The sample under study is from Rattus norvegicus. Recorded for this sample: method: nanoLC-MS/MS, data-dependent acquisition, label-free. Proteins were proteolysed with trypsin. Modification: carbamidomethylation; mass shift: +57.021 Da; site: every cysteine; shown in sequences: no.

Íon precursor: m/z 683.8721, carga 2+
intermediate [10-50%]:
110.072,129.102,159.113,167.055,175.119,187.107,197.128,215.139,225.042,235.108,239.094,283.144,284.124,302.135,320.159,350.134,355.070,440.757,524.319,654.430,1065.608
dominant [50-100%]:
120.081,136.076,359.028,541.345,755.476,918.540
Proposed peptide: VSDFYTLPVGIR [99%]
Modified residues: none
Molecular formula: C64H99N15O18
Theoretical neutral mass: 1365.7293 Da
Intensity explained: 75%
Bonds covered: 7 of 11
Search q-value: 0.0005
Species: Rattus norvegicus
Specificity: one end was not made by the enzyme
Assigned peaks:
120.08 → immonium F
136.08 → immonium Y
159.11 → a2
175.12 → y1
187.11 → b2
197.13 → int. PV
215.14 → int. TL
284.12 → b3-H2O
302.14 → b3
350.13 → int. SDF
524.32 → y5-NH3
541.35 → y5
654.43 → y6
755.48 → y7
918.54 → y8
1065.61 → y9